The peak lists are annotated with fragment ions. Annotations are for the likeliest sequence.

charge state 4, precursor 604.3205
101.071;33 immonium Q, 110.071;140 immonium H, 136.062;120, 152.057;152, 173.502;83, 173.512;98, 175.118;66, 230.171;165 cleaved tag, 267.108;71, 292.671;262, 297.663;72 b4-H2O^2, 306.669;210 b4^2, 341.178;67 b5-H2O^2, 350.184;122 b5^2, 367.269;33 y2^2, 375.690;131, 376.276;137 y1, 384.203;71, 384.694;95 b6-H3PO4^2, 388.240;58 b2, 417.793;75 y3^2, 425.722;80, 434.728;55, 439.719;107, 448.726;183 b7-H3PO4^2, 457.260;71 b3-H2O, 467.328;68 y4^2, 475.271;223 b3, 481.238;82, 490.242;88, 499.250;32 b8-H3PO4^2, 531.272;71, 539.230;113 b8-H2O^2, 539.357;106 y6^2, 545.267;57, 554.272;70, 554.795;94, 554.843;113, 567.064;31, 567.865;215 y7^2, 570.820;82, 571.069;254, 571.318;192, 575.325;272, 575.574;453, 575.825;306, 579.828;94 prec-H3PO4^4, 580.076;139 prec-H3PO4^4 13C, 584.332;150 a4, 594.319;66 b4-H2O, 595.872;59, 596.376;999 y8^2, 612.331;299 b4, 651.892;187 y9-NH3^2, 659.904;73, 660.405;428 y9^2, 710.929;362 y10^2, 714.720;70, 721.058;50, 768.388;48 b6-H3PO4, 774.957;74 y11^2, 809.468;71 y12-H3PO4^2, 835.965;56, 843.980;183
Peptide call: [TMT6plex]-ASSHSS[Phospho]QTQGGGSVTK[TMT6plex]K[TMT6plex] (moderate); else [TMT6plex]-ASSHS[Phospho]SQTQGGGSVTK[TMT6plex]K[TMT6plex] (very weak)
Protein match: Prelamin-A/C (LMNA, P02545)

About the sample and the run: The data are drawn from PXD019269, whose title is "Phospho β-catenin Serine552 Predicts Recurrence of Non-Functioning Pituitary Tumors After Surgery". The sample was taken from Homo sapiens. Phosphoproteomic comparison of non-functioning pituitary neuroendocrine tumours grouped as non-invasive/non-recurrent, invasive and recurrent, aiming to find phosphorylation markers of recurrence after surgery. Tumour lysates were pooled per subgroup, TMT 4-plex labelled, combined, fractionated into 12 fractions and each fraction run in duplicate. Experimental condition: material: pituitary tumour tissue; clinical group: non-functioning pituitary tumour; extract: TiO2 phosphopeptide enrichment; tmt channels: non-invasive/non-recurrent (126), invasive (127, 129), recurrent (130); fraction: bRPLC fraction 8. The proteins had been digested by trypsin. Tandem mass spectra were obtained on LTQ Orbitrap by means of HCD fragmentation.